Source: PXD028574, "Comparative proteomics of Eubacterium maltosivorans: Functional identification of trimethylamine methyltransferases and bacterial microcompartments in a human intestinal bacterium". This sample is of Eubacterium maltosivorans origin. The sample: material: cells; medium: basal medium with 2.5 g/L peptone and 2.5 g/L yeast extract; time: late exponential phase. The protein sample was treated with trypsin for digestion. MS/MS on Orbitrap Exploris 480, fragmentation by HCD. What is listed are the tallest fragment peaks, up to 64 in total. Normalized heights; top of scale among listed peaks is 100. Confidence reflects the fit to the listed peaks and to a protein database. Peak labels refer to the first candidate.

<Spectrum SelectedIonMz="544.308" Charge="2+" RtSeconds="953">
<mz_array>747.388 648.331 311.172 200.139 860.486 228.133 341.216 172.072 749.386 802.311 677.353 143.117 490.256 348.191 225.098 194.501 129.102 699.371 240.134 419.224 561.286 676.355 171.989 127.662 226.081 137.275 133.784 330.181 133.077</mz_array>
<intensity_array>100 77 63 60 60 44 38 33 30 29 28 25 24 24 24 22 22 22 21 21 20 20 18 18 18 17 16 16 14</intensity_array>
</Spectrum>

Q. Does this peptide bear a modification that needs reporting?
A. No, there is none to report.

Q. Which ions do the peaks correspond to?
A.
348.191  y4+
419.224  y5+ +A
490.256  y6+ +A
648.331  y8+ +SA
747.388  y9+ +V
860.486  y10+ +L
228.133  b2+ +NL
341.216  b3+ +L
129.102  y1-H2O+
330.181  y4-H2O+
200.139  a2+

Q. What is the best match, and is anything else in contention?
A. NLLVSAAAGSGK
Chance of being right: 0.99
Alternative assignments: n/a

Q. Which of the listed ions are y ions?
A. y4, y5, y6, y8, y9 and y10.

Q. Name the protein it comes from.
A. DNA 3'-5' helicase (addA, A0A4P9CBD6), residues 17 to 28.

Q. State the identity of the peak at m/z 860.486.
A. m/z 860.486, ion y10+, the last 10 residues (LVSAAAGSGK), charge 1+.

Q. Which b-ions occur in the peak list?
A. b2 and b3.